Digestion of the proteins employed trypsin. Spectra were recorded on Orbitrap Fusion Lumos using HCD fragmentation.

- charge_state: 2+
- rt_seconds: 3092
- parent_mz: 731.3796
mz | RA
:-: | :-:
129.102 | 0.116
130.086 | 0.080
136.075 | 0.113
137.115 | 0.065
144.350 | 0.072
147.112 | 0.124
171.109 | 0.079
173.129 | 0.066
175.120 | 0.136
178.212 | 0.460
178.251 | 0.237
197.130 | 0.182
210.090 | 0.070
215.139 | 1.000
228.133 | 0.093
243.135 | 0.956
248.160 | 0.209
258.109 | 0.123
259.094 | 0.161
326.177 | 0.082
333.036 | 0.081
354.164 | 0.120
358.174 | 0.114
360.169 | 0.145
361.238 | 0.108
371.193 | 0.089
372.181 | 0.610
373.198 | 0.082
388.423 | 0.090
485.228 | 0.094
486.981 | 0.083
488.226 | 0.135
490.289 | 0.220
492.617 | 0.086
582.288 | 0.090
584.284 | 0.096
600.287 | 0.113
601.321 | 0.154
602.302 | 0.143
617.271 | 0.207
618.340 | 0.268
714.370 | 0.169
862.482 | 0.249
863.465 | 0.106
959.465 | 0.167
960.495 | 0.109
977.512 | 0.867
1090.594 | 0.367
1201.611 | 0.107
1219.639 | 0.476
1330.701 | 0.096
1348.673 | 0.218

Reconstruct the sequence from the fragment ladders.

The precursor is at m/z 731.3796, its charge is 2+, and its neutral mass is 1460.745 Da.

The y series goes from the C-terminus, and its starting value is water plus a proton (19.018):
y1 147.112: +128.094 = K
y2 248.160: +101.048 = T
y3 361.238: +113.078 = L/I
y4 490.289: +129.051 = E
y5 618.340: +128.051 = Q
y7 862.482: +244.142 = a gap that fits L/I + M (order open)
y8 977.512: +115.030 = D
y9 1090.594: +113.082 = L/I
y10 1219.639: +129.045 = E
y11 1348.673: +129.034 = E
The whole peptide (MH+) lies 113.08 above the last y ion, matching L/I

Reading the b ions from the N-terminus, with a proton (1.007) as the start:
b2 243.135: +242.128 = a gap that fits E + L/I, or K + N (order open)
b3 372.181: +129.046 = E
b5 600.287: +228.106 = a gap that fits D + L/I, or E + V, or M + P (order open)

From these steps alone: LEELD<244.142>QELTK. L = Leu or Ile.

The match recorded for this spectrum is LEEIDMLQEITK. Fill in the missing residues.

244.142: ML, 244.125 by calculation
The peptide's calculated mass is 1460.743 Da.

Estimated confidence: 99%
Labelled peaks: {"129.10": "y1-H2O", "130.09": "y1-NH3", "147.11": "y1", "215.14": "a2", "243.14": "b2", "248.16": "y2", "258.11": "internal-QE", "259.09": "internal-EE", "354.16": "b3-H2O", "361.24": "y3", "371.19": "internal-LQE", "372.18": "b3", "490.29": "y4", "582.29": "b5-H2O", "600.29": "b5", "601.32": "y5-NH3", "618.34": "y5", "862.48": "y7", "977.51": "y8", "1090.59": "y9", "1201.61": "y10-H2O", "1219.64": "y10", "1348.67": "y11"}